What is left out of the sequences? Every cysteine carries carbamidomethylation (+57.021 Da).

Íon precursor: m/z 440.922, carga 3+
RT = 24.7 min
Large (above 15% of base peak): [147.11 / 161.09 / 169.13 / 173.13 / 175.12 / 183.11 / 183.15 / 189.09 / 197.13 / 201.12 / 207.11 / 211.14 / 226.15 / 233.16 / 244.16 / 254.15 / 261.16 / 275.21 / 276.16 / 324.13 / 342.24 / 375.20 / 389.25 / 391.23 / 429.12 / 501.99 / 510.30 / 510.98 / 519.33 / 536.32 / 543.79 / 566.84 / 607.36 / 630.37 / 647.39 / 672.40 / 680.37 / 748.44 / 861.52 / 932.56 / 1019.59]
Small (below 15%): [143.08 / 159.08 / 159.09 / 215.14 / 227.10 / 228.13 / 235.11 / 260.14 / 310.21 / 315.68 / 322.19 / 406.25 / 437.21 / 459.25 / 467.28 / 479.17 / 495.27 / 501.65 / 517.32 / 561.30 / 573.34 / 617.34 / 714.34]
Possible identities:
1. TSLSALTQLMKK	99%
Modifications: none | Elemental formula: C57H105N15O18S | Calculated mass: 1319.7483 Da | Bonds covered: 10 of 11 | Source protein: Syntaxin-binding protein 3 (STXBP3, O00186) | Species: Homo sapiens | Observed mass: 1319.744 Da
Peak labels: 147.11 -> y1+; 161.09 -> a2+; 189.09 -> b2+; 275.21 -> y2+; 315.68 -> y5-NH3++; 406.25 -> y3+; 510.30 -> y9++; 519.33 -> y4+; 566.84 -> y10++; 630.37 -> y5-NH3+; 647.39 -> y5+; 748.44 -> y6+; 861.52 -> y7+; 932.56 -> y8+; 1019.59 -> y9+

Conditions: Organism of origin: Homo sapiens. Conditions of this sample: strain: HEK293T; material: virus-like particles; genotype: GAG-unrelated bait (control). Proteolytic enzyme: trypsin. Fragmentation = HCD.